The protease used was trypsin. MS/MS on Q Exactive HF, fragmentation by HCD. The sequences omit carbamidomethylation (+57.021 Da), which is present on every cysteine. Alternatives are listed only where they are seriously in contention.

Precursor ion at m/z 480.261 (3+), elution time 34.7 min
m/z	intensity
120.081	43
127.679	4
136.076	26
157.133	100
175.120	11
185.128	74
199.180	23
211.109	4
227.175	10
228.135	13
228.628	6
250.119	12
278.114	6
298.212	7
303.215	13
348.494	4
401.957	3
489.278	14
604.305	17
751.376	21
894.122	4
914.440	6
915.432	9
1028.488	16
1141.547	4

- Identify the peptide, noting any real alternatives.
  #1 IALLNYFDGEKR (confidence 99%)

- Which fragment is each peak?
  120.081: F immonium
136.076: Y immonium
157.133: a2
175.120: y1
185.128: b2
199.180: internal-LL-CO
227.175: internal-LL
228.135: internal-LN
250.119: internal-NY-CO
278.114: internal-NY
298.212: b3
303.215: y2
489.278: y4
604.305: y5
751.376: y6
914.440: y7
1028.488: y8

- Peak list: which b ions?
  b2 and b3.

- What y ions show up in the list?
  y1, y2, y4, y5, y6, y7 and y8.